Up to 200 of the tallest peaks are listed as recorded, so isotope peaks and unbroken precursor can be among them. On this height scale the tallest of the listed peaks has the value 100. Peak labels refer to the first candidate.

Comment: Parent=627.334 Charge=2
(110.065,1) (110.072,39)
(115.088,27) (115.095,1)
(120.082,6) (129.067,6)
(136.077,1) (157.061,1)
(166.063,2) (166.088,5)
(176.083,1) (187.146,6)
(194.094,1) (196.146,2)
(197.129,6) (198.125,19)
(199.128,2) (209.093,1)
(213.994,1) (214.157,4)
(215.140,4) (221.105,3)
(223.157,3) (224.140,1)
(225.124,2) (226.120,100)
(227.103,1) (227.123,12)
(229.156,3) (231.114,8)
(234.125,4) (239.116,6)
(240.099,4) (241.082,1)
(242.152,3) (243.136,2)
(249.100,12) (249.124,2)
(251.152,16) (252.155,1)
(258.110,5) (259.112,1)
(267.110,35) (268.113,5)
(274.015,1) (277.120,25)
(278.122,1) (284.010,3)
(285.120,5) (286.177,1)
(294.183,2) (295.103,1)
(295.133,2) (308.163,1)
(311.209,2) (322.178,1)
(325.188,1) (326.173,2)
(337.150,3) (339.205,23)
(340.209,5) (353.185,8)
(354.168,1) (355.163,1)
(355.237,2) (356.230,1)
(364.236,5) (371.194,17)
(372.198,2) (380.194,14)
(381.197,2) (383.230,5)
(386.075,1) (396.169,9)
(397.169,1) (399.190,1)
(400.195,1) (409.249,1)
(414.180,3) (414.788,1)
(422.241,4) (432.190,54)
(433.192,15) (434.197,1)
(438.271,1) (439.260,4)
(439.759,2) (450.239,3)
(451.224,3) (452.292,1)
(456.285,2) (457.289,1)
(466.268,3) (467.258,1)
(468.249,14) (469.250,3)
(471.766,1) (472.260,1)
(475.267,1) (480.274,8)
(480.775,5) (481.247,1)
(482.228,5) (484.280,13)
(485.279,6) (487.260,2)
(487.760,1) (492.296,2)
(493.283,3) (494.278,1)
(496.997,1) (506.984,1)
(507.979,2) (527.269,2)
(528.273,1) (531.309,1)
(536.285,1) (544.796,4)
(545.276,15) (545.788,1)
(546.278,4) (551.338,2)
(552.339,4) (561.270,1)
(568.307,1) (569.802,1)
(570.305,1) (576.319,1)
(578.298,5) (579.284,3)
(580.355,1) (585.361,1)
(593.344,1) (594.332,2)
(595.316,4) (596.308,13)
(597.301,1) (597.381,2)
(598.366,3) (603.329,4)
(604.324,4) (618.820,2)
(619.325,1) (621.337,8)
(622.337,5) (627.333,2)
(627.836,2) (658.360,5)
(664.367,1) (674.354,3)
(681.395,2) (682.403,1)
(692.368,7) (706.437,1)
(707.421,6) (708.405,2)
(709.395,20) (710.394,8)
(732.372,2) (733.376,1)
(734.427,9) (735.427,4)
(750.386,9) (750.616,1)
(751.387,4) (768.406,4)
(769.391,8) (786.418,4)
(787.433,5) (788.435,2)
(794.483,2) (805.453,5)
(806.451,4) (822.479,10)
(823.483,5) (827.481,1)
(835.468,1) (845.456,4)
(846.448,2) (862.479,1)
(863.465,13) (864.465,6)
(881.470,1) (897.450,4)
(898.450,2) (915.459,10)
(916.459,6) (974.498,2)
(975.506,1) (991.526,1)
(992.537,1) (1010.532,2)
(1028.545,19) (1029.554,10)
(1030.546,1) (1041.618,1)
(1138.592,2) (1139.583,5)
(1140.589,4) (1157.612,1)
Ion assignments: 110.072 (imm(H)), 120.082 (imm(F)), 166.088 (y1), 198.125 (a2), 199.128 (a2 iso1), 209.093 (b2-NH3), 214.157 (internal QI-CO), 215.140 (internal IE-CO), 223.157 (internal IH-CO), 225.124 (internal IE-H2O), 226.120 (b2), 227.123 (b2 iso1), 239.116 (internal HE-CO), 240.099 (internal EQ-H2O), 242.152 (internal QI), 243.136 (internal IE), 249.100 (internal HE-H2O), 251.152 (internal IH), 252.155 (internal IH iso1), 258.110 (internal EQ), 259.112 (internal EQ iso1), 267.110 (internal HE), 268.113 (internal HE iso1), 277.120 (y2-H2O), 278.122 (y2-H2O iso1), 295.133 (y2), 311.209 (a3), 322.178 (b3-NH3), 339.205 (b3), 340.209 (b3 iso1), 353.185 (internal QIE-H2O), 355.237 (internal QII), 364.236 (internal IIH), 371.194 (internal QIE), 372.198 (internal QIE iso1), 380.194 (internal IHE), 381.197 (internal IHE iso1), 414.180 (y3-H2O), 432.190 (y3), 433.192 (y3 iso1), 434.197 (y3 iso2), 450.239 (b4-H2O), 451.224 (b4-NH3), 468.249 (b4), 469.250 (b4 iso1), 471.766 (b8-NH3 2+), 480.274 (b8 2+), 480.775 (b8 2+ iso1), 484.280 (internal IEQI), 485.279 (internal IEQI iso1), 492.296 (internal QIIH), 493.283 (internal IIHE), 527.269 (y4-H2O), 528.273 (y4-H2O iso1), 536.285 (b9-NH3 2+), 544.796 (b9 2+), 545.276 (y4), 546.278 (y4 iso1), 569.802 (y9-H2O 2+), 570.305 (y9-H2O 2+ iso1), 578.298 (b5-H2O), 579.284 (b5-NH3), 596.308 (b5), 618.820 (parent-NH3 2+), 619.325 (parent-NH3 2+ iso1), 627.333 (parent 2+), 627.836 (parent 2+ iso1), 658.360 (y5), 681.395 (a6), 682.403 (a6 iso1), 692.368 (b6-NH3), 709.395 (b6), 710.394 (b6 iso1), 768.406 (y6-H2O), 769.391 (y6-NH3), 786.418 (y6), 794.483 (a7), 805.453 (b7-NH3), 806.451 (b7-NH3 iso1), 822.479 (b7), 823.483 (b7 iso1), 897.450 (y7-H2O), 898.450 (y7-H2O iso1), 915.459 (y7), 916.459 (y7 iso1), 1010.532 (y8-H2O), 1028.545 (y8), 1029.554 (y8 iso1), 1138.592 (y9-H2O), 1139.583 (y9-NH3), 1140.589 (y9-NH3 iso1)
Proposed sequence: PQIEQIIHEF
Probability: 99%
Modified residues: none
Formula: C58H88N14O17
Theoretical neutral mass: 1252.6452 Da
Matched intensity: 72%
Bond coverage: 8 of 9
Protein match: Biorientation of chromosomes in cell division protein 1-like 2 (BOD1L2, Q8IYS8)
Position in protein: 134-143

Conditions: The origin of the sample is Homo sapiens. Note that fragmentation was by HCD.